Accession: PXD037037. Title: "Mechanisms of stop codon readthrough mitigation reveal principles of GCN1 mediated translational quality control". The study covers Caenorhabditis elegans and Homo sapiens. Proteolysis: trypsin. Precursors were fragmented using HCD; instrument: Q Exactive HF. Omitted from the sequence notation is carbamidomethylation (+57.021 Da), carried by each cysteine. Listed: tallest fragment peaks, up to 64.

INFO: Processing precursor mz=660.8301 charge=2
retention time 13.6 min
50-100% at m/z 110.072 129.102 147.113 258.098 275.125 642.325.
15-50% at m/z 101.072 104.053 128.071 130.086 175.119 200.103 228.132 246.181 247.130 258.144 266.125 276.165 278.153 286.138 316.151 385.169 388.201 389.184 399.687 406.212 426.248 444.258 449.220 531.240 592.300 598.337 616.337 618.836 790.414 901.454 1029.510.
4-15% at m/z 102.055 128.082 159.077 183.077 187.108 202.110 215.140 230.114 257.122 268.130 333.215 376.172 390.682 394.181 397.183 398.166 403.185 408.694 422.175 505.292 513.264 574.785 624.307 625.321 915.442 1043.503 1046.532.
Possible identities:
* HHQQPTSVQMK 99%
Modified residues: none
Intensity explained: 61%
Bonds covered: 8 of 10
From protein: K Homology domain-containing protein (vgln-1, Q17832)
Location: 1171-1181
Protein's organism: Caenorhabditis elegans
Neutral mass: 1319.646 Da
Peak annotations:
147.113 y1
278.153 y2
406.212 y3
790.414 y7
1046.532 y9
592.300 y10++
275.125 b2
403.185 b3
531.240 b4
408.694 b7++
915.442 b8
1043.503 b9
129.102 y1-H2O
130.086 y1-NH3
388.201 y3-H2O
389.184 y3-NH3
901.454 y8-NH3
1029.510 y9-NH3
385.169 b3-H2O
399.687 b7-H2O++
449.220 b8-H2O++
247.130 a2
187.108 internal SV
228.132 internal VQ
266.125 internal HQ
268.130 internal PTS-H2O
286.138 internal PTS
394.181 internal HQQ
513.264 internal PTSVQ
101.072 immonium Q
104.053 immonium M
110.072 immonium H